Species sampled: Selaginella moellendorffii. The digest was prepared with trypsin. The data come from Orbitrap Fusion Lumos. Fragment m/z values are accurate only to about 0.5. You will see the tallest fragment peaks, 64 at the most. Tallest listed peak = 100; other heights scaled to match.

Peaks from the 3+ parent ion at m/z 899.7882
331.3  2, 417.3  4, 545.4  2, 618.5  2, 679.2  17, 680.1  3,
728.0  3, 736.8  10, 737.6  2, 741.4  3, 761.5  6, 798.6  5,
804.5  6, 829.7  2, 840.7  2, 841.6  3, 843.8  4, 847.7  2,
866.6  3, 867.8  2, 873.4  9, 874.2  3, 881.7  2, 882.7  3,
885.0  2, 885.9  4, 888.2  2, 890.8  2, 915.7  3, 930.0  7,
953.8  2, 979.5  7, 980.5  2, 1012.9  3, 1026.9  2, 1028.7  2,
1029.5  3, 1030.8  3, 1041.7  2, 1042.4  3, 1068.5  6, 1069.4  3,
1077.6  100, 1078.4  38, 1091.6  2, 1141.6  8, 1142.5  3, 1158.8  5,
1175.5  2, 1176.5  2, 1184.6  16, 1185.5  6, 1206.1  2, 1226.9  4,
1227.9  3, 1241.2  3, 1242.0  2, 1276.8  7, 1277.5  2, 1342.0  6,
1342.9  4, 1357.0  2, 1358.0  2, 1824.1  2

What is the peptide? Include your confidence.
1) TGEEKPVVISADDGMRPNANVADLAK	99%

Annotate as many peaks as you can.
679.2: y13^2+
1184.6: b23^2+
736.8: y14^2+
873.4: y17^2+
979.5: y19^2+
1342.0: b13
761.5: y22^3+
804.5: y23^3+
1226.9: b12
843.8: b16^2+
417.3: b4
1342.9: b13 isotope
915.7: y9
1227.9: b12 isotope
866.6: y25^3+
840.7: b8
1357.0: y13
1028.7: y20^2+
953.8: b9
1358.0: y13 isotope
545.4: b5

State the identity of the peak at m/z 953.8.
That peak, m/z 953.8, is b9: the first 9 residues (TGEEKPVVI), charge 1+.

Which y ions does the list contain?
y9, y13, y14, y17, y19, y20, y22, y23 and y25.

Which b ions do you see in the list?
b4, b5, b8, b9, b12, b13, b16 and b23.